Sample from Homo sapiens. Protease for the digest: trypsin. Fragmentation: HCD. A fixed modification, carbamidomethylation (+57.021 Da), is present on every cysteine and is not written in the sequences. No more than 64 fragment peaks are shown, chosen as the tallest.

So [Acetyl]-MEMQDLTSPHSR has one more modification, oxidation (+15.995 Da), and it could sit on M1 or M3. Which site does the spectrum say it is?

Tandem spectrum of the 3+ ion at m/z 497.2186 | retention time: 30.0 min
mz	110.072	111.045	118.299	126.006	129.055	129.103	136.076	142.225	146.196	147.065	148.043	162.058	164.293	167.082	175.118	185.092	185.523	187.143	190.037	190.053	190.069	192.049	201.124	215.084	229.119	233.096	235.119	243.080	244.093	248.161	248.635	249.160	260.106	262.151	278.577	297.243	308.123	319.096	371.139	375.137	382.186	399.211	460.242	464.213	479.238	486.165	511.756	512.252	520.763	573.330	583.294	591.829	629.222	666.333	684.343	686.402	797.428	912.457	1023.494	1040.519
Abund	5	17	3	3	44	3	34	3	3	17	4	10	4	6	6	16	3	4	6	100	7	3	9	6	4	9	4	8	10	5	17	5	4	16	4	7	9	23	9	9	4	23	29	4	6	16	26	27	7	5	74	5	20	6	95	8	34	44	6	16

The position is M1, as in [Acetyl]-M[Oxidation]EMQDLTSPHSR. b1+ at 190.053 and b2+ at 319.096 can be explained by M1 but not by M3.

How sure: very high, 99%
Ions assigned: y1+ (175.118) | y2+ (262.151) | y3+ (399.211) | y4++ (248.635) | y5+ (583.294) | y6+ (684.343) | y7+ (797.428) | y8+ (912.457) | y9+ (1040.519) | y9++ (520.763) | b1+ (190.053) | b2+ (319.096) | y3-NH3+ (382.186) | y4-NH3+ (479.238) | y6-H2O+ (666.333) | y9-NH3+ (1023.494) | y9-H2O++ (511.756) | y9-NH3++ (512.252) | b5-CH4SO+ (629.222) | a1+ (162.058) | internal SP-H2O (167.082) | internal SP (185.092) | internal DL-CO (201.124) | internal DL (229.119) | internal PH (235.119) | internal QD (244.093) | internal MQ (260.106) | internal MQD (375.137) | immonium H (110.072)